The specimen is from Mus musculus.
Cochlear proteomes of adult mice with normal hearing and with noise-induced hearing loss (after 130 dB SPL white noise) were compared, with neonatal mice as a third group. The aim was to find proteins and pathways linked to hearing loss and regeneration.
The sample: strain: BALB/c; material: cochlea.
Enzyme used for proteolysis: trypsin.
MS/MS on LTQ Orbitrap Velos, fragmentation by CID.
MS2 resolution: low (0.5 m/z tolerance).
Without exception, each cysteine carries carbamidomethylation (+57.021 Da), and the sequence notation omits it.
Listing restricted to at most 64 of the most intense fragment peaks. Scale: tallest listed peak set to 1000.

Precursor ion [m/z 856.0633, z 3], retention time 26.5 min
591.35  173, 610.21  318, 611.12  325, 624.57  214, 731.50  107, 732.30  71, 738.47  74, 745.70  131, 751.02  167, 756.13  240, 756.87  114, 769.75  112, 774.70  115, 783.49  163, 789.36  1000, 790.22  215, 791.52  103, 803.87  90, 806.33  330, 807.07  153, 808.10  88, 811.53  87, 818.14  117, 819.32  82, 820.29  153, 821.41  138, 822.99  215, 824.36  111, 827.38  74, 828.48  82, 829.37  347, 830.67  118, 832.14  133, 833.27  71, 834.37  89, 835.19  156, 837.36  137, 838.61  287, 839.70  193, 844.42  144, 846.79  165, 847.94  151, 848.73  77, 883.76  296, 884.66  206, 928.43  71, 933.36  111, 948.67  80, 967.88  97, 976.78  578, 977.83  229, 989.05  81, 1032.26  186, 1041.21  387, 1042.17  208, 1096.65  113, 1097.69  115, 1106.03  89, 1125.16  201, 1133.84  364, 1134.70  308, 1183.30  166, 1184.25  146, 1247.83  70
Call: AEVGQEGEAGQFDGEKVKDGQCVK at M+1
Reliability: 40%
Next best: AEVGQEGEAGQ[+0.9840]FDGEKVKDGQCVK - 25%; AEVGQ[+0.9840]EGEAGQFDGEKVKDGQCVK - 20%
Neutral mass: 2565.168 Da (M+1 peak)
Peak labels under the best match: y5 591.35, y22^3+ 789.36, y7 834.37, y16^2+ 883.76, b10 928.43, y8 933.36, y18^2+ 976.78, y19^2+ 1041.21, y21^2+ 1133.84, y22^2+ 1183.30